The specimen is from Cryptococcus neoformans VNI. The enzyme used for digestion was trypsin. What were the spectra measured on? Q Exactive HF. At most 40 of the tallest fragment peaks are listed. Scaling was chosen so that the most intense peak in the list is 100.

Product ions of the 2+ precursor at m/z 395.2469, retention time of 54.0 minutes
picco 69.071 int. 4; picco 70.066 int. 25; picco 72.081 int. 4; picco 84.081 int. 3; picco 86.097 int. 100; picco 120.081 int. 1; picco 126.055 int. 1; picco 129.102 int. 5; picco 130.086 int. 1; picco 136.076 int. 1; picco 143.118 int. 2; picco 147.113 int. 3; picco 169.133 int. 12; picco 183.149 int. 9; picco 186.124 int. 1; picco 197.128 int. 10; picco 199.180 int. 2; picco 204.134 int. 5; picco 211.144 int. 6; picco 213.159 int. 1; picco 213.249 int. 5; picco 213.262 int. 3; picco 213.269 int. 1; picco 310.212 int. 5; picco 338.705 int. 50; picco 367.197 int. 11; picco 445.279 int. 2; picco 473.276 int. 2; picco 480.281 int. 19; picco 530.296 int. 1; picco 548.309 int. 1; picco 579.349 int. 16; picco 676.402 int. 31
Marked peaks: imm(P) at 70.07, imm(V) at 72.08, imm(K-17) at 84.08, imm(L/I) at 86.10, y1-18 at 129.10, y1-17 at 130.09, imm(Y) at 136.08, y1 at 147.11, int PV-28 at 169.13, a2 at 183.15, y2-18 at 186.12, int PV at 197.13, y2 at 204.13, b2 at 211.14, int VL at 213.16, b3 at 310.21, y6^2 at 338.71, y3 at 367.20, int PVLY at 473.28, y4 at 480.28, int PVLYG at 530.30, y5 at 579.35, y6 at 676.40
Interpretation: IPVLYGK
P(correct): 99%
Formula: C39H64N8O9 | Monoisotopic mass: 788.4796 Da | Backbone bonds with an ion: 6 of 6 | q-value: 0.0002 | Organism: Cryptococcus neoformans | Residues whose order the peaks leave open: none